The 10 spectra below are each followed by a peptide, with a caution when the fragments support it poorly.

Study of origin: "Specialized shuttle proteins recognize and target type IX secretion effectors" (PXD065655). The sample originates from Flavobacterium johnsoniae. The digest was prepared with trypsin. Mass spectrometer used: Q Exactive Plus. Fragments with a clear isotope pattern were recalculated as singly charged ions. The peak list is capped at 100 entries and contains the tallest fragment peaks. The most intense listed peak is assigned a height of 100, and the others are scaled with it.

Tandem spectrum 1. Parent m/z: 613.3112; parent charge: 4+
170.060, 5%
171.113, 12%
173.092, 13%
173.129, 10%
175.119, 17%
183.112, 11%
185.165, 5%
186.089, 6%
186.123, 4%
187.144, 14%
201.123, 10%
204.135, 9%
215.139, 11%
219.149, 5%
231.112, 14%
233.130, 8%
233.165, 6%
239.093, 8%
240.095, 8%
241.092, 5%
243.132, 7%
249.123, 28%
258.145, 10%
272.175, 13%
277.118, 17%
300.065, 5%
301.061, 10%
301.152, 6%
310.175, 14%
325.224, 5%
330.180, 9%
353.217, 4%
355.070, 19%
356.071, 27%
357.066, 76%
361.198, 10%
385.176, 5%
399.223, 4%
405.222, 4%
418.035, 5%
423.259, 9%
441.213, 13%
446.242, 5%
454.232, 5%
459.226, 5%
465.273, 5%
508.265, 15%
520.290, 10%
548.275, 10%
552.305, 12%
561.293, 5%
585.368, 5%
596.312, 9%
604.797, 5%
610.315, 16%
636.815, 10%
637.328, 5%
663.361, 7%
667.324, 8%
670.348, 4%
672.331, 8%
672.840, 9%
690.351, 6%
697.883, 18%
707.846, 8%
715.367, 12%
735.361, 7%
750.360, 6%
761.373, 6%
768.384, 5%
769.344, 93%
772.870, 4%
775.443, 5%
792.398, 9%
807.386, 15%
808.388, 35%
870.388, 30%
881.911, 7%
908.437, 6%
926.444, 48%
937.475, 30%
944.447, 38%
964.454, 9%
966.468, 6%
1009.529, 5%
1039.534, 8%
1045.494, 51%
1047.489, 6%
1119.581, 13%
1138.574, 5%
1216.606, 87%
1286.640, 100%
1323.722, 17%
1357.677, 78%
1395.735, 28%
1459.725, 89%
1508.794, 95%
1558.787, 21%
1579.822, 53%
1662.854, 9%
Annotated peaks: 175.119 (y1), 361.198 (y2), 508.265 (y3), 769.344 (y5), 385.176 (y5^2+), 870.388 (y6), 966.468 (y17^2+), 171.113 (b2), 258.145 (b3), 775.443 (b7), 1323.722 (b13), 697.883 (b14^2+), 1508.794 (b15), 1579.822 (b16), 353.217 (b4-H2O), 405.222 (int(FTR))
Peptide call: LGSIFTRPHLSGGANATC[+57.0215]TFWR isolated at M+1 0.99
Modifications: carbamidomethylation on C18
Theoretical neutral mass: 2448.2121 Da
Share of listed intensity explained: 23%
Protein match: Uncharacterized protein (SAMN05444388_103183, A0A1M5KRD3)
Precursor neutral mass: 2449.216 Da (M+1 peak)

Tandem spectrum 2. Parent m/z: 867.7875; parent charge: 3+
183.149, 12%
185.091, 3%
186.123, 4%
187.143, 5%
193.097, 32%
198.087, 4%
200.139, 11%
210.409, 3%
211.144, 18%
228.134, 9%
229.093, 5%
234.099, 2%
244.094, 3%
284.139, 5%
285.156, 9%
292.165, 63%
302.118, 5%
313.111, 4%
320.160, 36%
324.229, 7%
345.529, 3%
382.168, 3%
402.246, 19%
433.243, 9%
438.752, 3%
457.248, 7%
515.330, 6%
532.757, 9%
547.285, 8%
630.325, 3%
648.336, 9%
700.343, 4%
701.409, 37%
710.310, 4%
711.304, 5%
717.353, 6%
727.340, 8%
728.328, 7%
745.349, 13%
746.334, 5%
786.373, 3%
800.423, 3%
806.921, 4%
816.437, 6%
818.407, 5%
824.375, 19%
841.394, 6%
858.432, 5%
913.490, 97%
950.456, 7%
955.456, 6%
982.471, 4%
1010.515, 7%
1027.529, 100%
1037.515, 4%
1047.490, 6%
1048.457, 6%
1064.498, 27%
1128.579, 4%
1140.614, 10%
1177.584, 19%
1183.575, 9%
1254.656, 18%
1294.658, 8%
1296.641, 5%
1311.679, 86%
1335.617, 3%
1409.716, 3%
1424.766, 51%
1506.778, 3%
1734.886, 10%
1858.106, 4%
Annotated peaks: 402.246 (y4), 515.330 (y5), 701.409 (y6), 816.437 (y7), 913.490 (y8), 457.248 (y8^2+), 1027.529 (y9), 1140.614 (y10), 1254.656 (y11), 1311.679 (y12), 1424.766 (y13), 320.160 (b2), 433.243 (b3), 547.285 (b4), 648.336 (b5), 950.456 (b8), 1064.498 (b9), 1177.584 (b10), 1010.515 (y9-NH3), 1294.658 (y12-NH3), 630.325 (b5-H2O), 717.353 (b6-H2O), 818.407 (b7-H2O), 193.097 (a1), 292.165 (a2), 200.139 (int(IN-CO)), 228.134 (int(IN)), 229.093 (int(NN)), 285.156 (int(IGN))
Peptide call: [+57.0215]-YVINTSTNNIIGNINPDWIGGIR 0.65
Precursor neutral mass: 2600.341 Da

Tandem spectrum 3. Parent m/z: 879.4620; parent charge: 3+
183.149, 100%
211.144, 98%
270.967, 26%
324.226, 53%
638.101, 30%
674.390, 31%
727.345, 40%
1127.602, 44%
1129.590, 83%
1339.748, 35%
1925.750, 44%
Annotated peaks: nothing assigned
Peptide call: not identified
Precursor neutral mass: 2635.364 Da

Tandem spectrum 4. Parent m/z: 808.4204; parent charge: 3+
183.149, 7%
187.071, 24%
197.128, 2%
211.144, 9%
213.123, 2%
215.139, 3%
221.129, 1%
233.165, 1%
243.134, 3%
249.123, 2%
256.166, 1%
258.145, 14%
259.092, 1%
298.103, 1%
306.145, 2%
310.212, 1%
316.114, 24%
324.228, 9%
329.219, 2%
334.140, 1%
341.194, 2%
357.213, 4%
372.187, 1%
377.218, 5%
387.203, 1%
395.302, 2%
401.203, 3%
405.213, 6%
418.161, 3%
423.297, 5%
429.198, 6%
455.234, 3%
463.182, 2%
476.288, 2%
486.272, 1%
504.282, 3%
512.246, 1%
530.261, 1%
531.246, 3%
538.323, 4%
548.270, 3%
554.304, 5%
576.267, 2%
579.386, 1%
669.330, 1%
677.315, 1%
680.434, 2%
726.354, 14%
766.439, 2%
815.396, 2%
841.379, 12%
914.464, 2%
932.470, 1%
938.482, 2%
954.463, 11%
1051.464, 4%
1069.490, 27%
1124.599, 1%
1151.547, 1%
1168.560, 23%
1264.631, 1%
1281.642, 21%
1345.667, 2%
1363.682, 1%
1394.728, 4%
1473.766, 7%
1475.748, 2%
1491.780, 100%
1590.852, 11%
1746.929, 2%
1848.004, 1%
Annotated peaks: 341.194 (y3), 455.234 (y4), 554.304 (y5), 669.330 (y6), 726.354 (y7), 841.379 (y8), 954.463 (y9), 1069.490 (y10), 1168.560 (y11), 1281.642 (y12), 1394.728 (y13), 1491.780 (y14), 1590.852 (y15), 1746.929 (y17), 187.071 (b2), 316.114 (b3), 429.198 (b4), 576.267 (b5), 677.315 (b6), 932.470 (b9), 1473.766 (y14-H2O), 298.103 (b3-H2O), 815.396 (b8-H2O), 914.464 (b9-H2O), 1124.599 (b11-H2O), 401.203 (a4), 548.270 (a5), 183.149 (int(PI-CO)), 197.128 (int(VP)), 211.144 (int(PI)), 215.139 (int(EL-CO)), 221.129 (int(FT-CO)), 243.134 (int(EL)), 249.123 (int(FT)), 256.166 (int(GVV)), 258.145 (int(TGV)), 259.092 (int(EE)), 306.145 (int(FTG)), 310.212 (int(VPI)), 324.228 (int(PIL)), 357.213 (int(TGVV)), 405.213 (int(FTGV)), 423.297 (int(VPIL)), 538.323 (int(PILVD))
Peptide call: GEELFTGVVPILVDLDGDVNGHK 0.75
Precursor neutral mass: 2422.239 Da

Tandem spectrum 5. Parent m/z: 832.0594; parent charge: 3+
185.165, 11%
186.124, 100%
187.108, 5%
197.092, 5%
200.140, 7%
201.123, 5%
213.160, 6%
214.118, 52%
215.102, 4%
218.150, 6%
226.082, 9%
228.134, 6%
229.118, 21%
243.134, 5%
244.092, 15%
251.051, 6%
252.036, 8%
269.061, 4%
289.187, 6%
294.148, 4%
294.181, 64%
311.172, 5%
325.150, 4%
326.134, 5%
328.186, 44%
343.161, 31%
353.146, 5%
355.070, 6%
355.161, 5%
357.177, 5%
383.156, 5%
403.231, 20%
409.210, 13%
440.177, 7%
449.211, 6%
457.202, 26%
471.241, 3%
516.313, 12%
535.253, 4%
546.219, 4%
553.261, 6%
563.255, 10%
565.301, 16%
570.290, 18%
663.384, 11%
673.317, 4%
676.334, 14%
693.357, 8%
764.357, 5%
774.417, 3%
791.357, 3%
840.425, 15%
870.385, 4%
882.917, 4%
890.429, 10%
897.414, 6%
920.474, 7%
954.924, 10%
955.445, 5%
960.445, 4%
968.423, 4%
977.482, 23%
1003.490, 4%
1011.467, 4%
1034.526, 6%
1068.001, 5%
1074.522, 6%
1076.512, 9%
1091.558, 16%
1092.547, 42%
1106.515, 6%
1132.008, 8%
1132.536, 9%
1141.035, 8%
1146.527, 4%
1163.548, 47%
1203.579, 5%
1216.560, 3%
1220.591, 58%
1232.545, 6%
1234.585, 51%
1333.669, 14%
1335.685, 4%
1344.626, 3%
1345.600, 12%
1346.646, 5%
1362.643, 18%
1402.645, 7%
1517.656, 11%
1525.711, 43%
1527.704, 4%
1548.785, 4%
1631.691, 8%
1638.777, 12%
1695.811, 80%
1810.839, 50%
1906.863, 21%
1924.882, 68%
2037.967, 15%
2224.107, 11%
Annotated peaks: 294.181 (y2), 409.210 (y3), 565.301 (y5), 693.357 (y6), 840.425 (y7), 977.482 (y8), 1106.515 (y9), 1163.548 (y10), 1234.585 (y11), 1362.643 (y12), 1525.711 (y13), 1638.777 (y14), 1695.811 (y15), 1810.839 (y16), 1924.882 (y17), 2037.967 (y18), 1076.512 (y19^2+), 1141.035 (y20^2+), 214.118 (b2), 343.161 (b3), 457.202 (b4), 570.290 (b5), 1132.536 (b10), 676.334 (y6-NH3), 960.445 (y8-NH3), 1146.527 (y10-NH3), 1216.560 (y11-H2O), 1344.626 (y12-H2O), 1345.600 (y12-NH3), 673.317 (y12-NH3^2+), 897.414 (y16-NH3^2+), 1906.863 (y17-H2O), 1068.001 (y19-NH3^2+), 197.092 (b2-NH3), 325.150 (b3-H2O), 326.134 (b3-NH3), 440.177 (b4-NH3), 553.261 (b5-NH3), 186.124 (a2), 187.108 (int(VD-CO)), 200.140 (int(NI-CO)), 201.123 (int(VE-CO)), 215.102 (int(VD)), 226.082 (int(EN-H2O)), 228.134 (int(NI)), 229.118 (int(VE)), 244.092 (int(EN)), 357.177 (int(ENI))
Peptide call: NVENINN[+0.9840]GLYQAGEHFQGVDFK 0.90; alternatively NVENIN[+0.9840]NGLYQAGEHFQGVDFK 0.05
The doubt is over which residue is modified.
Modifications: deamidation on N7
Theoretical neutral mass: 2493.1561 Da
Share of listed intensity explained: 67%
Protein match: chitinase (SAMN05444388_102313, A0A1M5IZ07)
Precursor neutral mass: 2493.156 Da

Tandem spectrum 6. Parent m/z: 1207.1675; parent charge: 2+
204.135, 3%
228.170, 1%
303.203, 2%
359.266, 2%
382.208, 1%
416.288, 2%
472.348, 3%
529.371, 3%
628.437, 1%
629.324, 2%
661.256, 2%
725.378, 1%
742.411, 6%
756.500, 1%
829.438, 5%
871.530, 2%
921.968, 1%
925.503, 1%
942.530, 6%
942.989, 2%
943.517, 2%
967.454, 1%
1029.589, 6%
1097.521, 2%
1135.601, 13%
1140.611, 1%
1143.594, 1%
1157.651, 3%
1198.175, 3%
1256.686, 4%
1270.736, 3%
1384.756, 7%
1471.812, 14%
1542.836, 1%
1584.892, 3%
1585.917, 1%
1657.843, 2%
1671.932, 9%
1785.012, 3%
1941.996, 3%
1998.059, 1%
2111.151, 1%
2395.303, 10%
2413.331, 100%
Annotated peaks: nothing assigned
Peptide call: not identified
Precursor neutral mass: 2412.320 Da

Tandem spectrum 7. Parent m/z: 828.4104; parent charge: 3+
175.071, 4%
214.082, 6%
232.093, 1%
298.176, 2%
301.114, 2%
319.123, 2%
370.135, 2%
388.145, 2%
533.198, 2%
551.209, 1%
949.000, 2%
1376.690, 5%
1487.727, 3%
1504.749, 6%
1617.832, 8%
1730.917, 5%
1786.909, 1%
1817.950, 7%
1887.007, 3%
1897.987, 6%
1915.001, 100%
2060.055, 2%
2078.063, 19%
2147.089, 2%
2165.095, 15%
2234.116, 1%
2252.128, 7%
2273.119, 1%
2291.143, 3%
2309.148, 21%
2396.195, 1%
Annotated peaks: nothing assigned
Peptide call: unidentified
Precursor neutral mass: 2482.209 Da

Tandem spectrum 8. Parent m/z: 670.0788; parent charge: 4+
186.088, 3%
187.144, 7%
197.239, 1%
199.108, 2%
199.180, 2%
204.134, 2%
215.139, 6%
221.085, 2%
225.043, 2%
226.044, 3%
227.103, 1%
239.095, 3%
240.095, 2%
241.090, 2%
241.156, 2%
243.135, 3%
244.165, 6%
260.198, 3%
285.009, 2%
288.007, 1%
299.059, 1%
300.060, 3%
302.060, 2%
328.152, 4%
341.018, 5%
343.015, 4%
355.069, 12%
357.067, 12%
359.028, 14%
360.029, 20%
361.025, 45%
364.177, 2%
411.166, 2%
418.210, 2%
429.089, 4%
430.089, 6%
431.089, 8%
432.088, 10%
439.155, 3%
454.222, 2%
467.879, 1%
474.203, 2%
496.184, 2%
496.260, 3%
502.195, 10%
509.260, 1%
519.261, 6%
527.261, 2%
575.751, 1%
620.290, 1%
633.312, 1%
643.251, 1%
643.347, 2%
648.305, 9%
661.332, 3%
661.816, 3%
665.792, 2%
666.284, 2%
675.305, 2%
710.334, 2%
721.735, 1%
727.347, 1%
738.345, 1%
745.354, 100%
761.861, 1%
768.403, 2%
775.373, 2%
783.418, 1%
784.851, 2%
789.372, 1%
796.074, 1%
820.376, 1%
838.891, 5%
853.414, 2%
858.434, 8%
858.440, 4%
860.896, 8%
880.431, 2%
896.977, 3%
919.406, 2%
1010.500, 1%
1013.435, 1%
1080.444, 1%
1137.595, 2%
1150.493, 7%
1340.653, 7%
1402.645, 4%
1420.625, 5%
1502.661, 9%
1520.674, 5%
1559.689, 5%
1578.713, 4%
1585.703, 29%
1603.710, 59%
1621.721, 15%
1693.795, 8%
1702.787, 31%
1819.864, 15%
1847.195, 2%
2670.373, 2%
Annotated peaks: 244.165 (y2), 519.261 (y4), 648.305 (y5), 745.354 (y6), 858.440 (y7), 439.155 (b4), 496.184 (b5), 643.251 (b6), 1013.435 (b10), 1150.493 (b11), 575.751 (b11^2+), 1520.674 (b15), 1621.721 (b16), 860.896 (b17^2+), 1819.864 (b18), 727.347 (y6-H2O), 364.177 (y6-H2O^2+), 665.792 (b13-H2O^2+), 1502.661 (b15-H2O), 1603.710 (b16-H2O), 1702.787 (b17-H2O), 411.166 (a4), 199.108 (int(PT)), 215.139 (int(LE-CO)), 227.103 (int(PE)), 243.135 (int(LE)), 502.195 (int(PESM[+57.0215]))
Peptide call: DDAHGFGALEHPTATTVVLPESM[+57.0215]PK 0.70
Precursor neutral mass: 2676.286 Da

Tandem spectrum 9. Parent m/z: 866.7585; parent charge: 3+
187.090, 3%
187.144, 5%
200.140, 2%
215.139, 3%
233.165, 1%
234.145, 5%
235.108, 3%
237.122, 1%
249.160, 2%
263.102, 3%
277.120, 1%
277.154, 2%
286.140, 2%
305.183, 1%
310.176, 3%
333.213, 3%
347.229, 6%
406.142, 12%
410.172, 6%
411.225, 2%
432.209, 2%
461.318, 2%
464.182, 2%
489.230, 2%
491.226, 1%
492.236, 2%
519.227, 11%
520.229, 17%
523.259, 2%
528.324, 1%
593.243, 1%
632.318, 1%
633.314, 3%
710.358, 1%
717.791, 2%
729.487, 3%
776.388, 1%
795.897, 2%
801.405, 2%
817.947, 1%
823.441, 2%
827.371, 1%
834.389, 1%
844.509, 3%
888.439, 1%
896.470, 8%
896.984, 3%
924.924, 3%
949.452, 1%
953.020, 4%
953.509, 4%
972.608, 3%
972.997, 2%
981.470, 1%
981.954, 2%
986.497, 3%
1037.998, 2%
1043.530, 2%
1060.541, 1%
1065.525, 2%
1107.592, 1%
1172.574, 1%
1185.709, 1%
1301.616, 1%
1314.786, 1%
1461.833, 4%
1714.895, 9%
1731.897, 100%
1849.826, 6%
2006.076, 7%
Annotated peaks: 310.176 (y2), 411.225 (y3), 823.441 (y7), 986.497 (y8), 1172.574 (y9), 1301.616 (y10), 924.924 (y15^2+), 981.470 (y16^2+), 1037.998 (y17^2+), 263.102 (b2), 410.172 (b3), 523.259 (b4), 235.108 (a2)
Peptide call: FDFIIIHESGHEWYANNITYK isolated at M+1 0.90
Modifications: none
Theoretical neutral mass: 2596.2387 Da
Share of listed intensity explained: 11%
Protein match: Peptidase family M1 (SAMN05444388_110119, A0A1M5SSK7)
Precursor neutral mass: 2597.254 Da (M+1 peak)

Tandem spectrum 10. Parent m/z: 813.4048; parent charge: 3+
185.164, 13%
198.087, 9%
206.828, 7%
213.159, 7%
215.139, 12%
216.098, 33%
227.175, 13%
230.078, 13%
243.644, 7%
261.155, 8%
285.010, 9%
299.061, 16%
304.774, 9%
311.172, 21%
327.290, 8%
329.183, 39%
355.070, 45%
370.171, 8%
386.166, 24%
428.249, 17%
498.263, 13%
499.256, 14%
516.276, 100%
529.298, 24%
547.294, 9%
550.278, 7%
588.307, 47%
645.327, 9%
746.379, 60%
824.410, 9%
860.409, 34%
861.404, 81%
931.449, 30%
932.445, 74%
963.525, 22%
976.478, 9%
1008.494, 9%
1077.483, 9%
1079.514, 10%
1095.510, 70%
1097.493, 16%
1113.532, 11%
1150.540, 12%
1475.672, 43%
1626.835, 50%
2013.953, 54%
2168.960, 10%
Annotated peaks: 261.155 (y2), 516.276 (y5), 645.327 (y6), 861.404 (y8), 932.445 (y9), 1079.514 (y10), 1475.672 (y14), 547.294 (b5), 963.525 (b9), 498.263 (y5-H2O), 499.256 (y5-NH3), 216.098 (b4-NH3^2+), 824.410 (b16-NH3^2+)
Peptide call: DKGFVIVGFPANNFASQ[+0.9840]EPGTNK 0.85
Modifications: deamidation on Q17
Theoretical neutral mass: 2437.1914 Da
Share of listed intensity explained: 37%
Precursor neutral mass: 2437.193 Da